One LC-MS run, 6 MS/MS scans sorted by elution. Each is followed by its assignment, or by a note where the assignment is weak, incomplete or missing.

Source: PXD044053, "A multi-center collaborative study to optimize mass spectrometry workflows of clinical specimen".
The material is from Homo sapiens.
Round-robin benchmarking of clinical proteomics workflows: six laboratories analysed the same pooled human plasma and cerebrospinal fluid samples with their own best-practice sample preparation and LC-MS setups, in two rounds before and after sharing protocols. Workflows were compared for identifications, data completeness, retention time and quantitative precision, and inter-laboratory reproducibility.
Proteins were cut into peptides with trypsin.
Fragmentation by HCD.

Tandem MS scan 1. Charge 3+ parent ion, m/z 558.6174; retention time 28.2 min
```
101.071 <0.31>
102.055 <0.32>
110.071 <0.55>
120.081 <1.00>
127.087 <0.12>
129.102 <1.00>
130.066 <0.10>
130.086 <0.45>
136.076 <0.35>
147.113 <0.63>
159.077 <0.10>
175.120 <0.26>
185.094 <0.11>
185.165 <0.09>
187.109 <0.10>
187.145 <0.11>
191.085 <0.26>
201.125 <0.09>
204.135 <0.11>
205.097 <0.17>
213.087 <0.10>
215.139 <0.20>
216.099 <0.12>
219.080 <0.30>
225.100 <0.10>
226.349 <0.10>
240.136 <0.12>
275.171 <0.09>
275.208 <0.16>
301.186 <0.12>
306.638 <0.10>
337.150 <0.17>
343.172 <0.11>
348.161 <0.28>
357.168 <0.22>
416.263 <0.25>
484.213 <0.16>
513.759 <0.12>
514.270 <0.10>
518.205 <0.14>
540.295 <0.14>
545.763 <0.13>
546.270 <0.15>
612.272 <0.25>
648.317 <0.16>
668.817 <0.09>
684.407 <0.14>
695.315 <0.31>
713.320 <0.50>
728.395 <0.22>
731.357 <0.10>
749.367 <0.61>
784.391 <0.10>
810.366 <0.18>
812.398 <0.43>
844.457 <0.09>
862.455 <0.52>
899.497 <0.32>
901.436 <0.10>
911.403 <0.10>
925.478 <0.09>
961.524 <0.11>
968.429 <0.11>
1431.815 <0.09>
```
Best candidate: (+26)-DRADQTVLTEDEKK
Estimated confidence: 35%
Close rivals: another sequence or form (65%)
What each peak is: Q immonium (101.071); E immonium (102.055); y1-H2O (129.102); y1-NH3 (130.086); y1 (147.113); y2 (275.208); b5++ (306.638); int. RAD (343.172); b6-H2O++ (348.161); b6++ (357.168); b4 (484.213); b9++ (513.759); b5 (612.272); y5 (648.317); b6-H2O (695.315); b6 (713.320); y6-H2O (731.357); y6 (749.367); a7 (784.391); b7 (812.398); y7-H2O (844.457); y7 (862.455); b8 (925.478); y8 (961.524)

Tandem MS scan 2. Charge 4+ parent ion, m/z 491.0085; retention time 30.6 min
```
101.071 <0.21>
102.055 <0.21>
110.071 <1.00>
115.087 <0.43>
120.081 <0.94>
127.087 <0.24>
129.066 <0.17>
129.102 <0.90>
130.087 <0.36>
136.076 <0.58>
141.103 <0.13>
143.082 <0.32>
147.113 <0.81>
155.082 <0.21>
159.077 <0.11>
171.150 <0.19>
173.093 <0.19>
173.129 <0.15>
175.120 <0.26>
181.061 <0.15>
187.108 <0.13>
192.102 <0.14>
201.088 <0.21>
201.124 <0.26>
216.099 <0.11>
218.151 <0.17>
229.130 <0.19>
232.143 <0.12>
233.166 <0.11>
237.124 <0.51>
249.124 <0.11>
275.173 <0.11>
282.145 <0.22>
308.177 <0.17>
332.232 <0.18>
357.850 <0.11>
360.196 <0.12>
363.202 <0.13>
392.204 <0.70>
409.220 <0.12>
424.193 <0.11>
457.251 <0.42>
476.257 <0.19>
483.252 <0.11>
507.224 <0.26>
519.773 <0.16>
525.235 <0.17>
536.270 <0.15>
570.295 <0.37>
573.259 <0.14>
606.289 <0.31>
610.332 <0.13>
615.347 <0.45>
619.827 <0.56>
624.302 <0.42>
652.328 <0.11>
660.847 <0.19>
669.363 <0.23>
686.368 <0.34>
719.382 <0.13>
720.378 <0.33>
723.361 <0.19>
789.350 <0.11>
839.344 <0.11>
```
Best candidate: QDPPSVVVTSHQAPGEK(cam)K
Estimated confidence: 75%
Close rivals: another sequence or form (25%)
What each peak is: a1 (101.071); E immonium (102.055); H immonium (110.071); y1-H2O (129.102); y1-NH3 (130.087); y1 (147.113); a2 (216.099); int. PPS (282.145); y5++ (308.177); y2 (332.232); int. SHQA (424.193); y8++ (476.257); b5-H2O (507.224); y9++ (519.773); b5 (525.235); y10++ (570.295); b6-H2O (606.289); y5 (615.347); y11++ (619.827); b6 (624.302); y12-NH3++ (660.847); y12++ (669.363); b7 (723.361)

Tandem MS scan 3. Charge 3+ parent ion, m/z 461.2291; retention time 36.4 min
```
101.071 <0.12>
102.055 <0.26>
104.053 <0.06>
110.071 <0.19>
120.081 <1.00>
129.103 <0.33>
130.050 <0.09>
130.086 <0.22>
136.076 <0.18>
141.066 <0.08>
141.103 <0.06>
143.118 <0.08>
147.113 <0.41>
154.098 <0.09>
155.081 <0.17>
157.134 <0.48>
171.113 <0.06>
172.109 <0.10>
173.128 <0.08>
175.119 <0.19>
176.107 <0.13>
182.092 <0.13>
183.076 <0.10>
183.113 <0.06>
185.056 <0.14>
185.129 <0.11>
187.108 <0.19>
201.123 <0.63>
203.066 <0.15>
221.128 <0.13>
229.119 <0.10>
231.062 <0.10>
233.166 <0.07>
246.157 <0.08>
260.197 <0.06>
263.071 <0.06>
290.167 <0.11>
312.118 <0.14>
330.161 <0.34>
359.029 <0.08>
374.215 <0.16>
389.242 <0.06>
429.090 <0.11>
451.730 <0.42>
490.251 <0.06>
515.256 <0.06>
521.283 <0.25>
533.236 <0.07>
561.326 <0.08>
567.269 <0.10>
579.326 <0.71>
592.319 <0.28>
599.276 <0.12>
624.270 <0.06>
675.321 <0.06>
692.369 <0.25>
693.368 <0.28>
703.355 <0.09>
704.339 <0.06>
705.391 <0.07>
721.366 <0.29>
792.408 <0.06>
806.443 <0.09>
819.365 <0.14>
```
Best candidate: ALM(ox)DETMK(cam)ELK
Estimated confidence: 70%
Close rivals: another sequence or form (30%)
What each peak is: E immonium (102.055); M immonium (104.053); y1-H2O (129.103); y1-NH3 (130.086); y1 (147.113); a2 (157.134); b2 (185.129); y2 (260.197); y3 (389.242); y9++ (599.276); y5 (705.391); y6 (806.443)

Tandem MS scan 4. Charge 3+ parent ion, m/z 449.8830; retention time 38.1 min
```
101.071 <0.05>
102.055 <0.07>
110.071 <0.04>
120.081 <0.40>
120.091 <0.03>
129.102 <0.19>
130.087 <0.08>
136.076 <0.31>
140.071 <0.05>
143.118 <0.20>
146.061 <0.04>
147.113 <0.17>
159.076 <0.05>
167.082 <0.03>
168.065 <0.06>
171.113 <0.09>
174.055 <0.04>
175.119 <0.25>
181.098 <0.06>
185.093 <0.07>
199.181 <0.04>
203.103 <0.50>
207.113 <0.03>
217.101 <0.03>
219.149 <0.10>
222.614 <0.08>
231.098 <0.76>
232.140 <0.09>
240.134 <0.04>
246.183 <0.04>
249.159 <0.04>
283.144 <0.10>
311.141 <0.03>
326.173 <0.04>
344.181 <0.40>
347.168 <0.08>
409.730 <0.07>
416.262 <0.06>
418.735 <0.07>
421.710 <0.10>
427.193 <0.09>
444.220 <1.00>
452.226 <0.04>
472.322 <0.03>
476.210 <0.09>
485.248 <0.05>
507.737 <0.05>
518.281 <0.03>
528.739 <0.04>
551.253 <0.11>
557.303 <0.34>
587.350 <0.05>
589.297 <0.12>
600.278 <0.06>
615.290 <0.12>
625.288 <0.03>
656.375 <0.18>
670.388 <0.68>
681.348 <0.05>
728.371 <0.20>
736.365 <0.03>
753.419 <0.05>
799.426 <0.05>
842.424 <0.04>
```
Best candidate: VFSGDGK(cam)DFYR
Estimated confidence: 55%
Close rivals: another sequence or form (45%)
What each peak is: F immonium (120.081); Y immonium (136.076); y1 (175.119); a2 (219.149); y6++ (421.710); y3 (485.248); y8++ (507.737); y9++ (551.253); y4 (600.278); y6 (842.424)

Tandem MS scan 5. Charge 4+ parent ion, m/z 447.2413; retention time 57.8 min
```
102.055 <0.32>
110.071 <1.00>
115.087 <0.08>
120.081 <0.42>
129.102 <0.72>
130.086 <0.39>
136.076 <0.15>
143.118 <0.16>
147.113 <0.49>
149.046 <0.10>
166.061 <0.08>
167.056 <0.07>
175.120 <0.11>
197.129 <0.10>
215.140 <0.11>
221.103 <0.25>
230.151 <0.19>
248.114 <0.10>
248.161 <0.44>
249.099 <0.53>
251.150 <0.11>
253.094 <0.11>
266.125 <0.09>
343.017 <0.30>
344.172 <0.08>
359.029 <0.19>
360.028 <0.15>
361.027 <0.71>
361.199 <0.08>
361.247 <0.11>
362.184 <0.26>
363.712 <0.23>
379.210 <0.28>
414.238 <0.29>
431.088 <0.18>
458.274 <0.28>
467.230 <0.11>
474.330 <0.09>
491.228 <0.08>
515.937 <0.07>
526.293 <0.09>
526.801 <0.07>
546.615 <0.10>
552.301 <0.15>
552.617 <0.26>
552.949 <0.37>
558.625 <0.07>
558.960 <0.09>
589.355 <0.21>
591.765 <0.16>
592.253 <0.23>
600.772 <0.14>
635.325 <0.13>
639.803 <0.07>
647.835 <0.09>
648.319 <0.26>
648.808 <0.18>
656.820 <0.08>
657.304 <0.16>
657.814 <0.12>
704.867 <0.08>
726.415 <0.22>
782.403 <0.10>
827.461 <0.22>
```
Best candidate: LQHLENE(-h2o)LTHDIITK
Estimated confidence: 75%
Close rivals: LQHLE(-h2o)NELTHDIITK (10%); another sequence or form (15%)
Positional isomers that this scan does not fully resolve.
What each peak is, taking the likeliest candidate: E immonium (102.055); H immonium (110.071); y1-H2O (129.102); y1-NH3 (130.086); y1 (147.113); y2-H2O (230.151); y2 (248.161); b3-H2O (361.199); y3 (361.247); b3-NH3 (362.184); y6++ (363.712); b3 (379.210); y7++ (414.238); y4 (474.330); y9++ (526.293); y5 (589.355); y11++ (647.835); b11++ (656.820); y6 (726.415); y7 (827.461)

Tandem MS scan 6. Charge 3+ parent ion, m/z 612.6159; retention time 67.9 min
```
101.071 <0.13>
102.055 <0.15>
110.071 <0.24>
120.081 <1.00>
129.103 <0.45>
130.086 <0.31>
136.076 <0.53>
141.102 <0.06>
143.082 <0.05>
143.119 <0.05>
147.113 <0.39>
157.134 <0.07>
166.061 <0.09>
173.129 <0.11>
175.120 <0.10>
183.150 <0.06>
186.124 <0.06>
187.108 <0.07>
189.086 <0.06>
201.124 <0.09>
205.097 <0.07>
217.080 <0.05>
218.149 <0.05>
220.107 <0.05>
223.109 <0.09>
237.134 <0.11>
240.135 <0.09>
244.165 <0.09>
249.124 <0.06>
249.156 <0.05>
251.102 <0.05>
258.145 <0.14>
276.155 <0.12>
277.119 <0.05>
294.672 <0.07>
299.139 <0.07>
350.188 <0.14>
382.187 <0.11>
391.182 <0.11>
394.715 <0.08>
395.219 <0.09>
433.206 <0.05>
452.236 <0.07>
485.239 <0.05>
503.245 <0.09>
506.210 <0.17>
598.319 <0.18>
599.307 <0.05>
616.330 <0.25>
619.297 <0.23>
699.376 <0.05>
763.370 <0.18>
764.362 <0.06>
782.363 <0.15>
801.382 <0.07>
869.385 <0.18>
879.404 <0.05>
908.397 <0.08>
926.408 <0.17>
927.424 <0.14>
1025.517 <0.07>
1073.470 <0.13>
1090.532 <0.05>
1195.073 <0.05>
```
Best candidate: DTK(cam)TLM(ox)FGSYLDDEK
Estimated confidence: 65%
Close rivals: (cam)-DTKTLM(ox)FGSYLDDEK (5%); another sequence or form (30%)
Positional isomers that this scan does not fully resolve.
What each peak is, taking the likeliest candidate: E immonium (102.055); F immonium (120.081); y1-H2O (129.103); y1-NH3 (130.086); Y immonium (136.076); y1 (147.113); a2 (189.086); int. FG (205.097); b2 (217.080); int. SY-CO (223.109); int. SY (251.102); y2-H2O (258.145); y2 (276.155); b6++ (382.187); y3 (391.182); b4-H2O (485.239); b4 (503.245); y4 (506.210); b5-H2O (598.319); b5-NH3 (599.307); b5 (616.330); y5 (619.297); b6 (763.370); y6 (782.363); y13-H2O++ (801.382); y7 (869.385); y8-H2O (908.397); y8 (926.408); y9 (1073.470)